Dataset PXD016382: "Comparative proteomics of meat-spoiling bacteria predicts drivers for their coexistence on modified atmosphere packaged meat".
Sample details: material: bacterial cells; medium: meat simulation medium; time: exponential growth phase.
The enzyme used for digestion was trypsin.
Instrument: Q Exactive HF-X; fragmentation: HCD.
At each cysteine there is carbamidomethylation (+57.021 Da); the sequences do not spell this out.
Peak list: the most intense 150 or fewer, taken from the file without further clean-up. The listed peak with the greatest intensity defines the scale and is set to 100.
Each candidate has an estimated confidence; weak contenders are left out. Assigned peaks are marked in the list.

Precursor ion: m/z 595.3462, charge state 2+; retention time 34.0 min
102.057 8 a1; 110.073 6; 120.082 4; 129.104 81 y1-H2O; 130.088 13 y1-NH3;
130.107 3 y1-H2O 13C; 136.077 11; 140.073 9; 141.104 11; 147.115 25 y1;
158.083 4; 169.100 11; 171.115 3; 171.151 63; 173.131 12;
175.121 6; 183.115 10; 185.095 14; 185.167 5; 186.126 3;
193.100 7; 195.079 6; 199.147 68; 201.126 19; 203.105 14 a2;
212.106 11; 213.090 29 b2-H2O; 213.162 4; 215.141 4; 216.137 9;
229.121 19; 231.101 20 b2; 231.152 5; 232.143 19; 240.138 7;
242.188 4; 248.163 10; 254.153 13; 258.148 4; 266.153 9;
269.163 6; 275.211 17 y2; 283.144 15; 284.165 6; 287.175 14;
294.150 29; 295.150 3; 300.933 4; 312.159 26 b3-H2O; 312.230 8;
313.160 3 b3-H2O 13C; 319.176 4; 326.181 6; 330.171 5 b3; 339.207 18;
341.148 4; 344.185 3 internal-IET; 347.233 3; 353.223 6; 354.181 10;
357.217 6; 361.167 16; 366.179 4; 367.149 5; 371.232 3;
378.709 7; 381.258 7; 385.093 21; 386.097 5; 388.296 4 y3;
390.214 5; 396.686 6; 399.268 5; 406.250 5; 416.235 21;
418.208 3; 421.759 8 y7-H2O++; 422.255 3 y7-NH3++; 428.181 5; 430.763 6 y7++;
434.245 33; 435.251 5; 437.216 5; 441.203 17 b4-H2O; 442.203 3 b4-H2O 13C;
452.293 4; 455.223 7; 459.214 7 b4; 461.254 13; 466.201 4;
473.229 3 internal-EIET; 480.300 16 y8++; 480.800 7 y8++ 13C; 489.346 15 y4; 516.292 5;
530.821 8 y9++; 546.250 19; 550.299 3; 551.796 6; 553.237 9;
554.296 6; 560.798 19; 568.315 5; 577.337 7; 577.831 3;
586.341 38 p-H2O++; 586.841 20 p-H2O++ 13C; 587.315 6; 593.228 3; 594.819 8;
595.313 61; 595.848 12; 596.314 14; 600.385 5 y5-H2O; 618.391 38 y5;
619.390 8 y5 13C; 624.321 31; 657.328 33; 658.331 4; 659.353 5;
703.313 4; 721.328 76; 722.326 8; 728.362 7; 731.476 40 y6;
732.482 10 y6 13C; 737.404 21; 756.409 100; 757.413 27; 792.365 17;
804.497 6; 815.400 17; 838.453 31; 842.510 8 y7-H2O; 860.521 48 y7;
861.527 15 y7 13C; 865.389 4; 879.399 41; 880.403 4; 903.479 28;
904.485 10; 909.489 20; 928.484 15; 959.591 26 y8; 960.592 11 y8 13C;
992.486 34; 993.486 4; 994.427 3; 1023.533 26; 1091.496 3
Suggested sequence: ETVEIETIKK
Confidence in the match: firm, 99%
Mods: none
Chemical formula: C52H92N12O19
Theoretical neutral mass: 1188.6602 Da
Mass error: +14.8 ppm
Matched intensity: 29%
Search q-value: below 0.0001
Precursor neutral mass: 1188.678 Da
Order not shown by the fragments: none
Another precursor seems to contribute: VVISAPASGDM[+15.9949]K (2+), giving b2 199.147, y2 294.150, b3 312.230, b4 399.268, y4 466.201, y5 553.237, y7 721.328, y8 792.365, y9 879.399, y10 992.486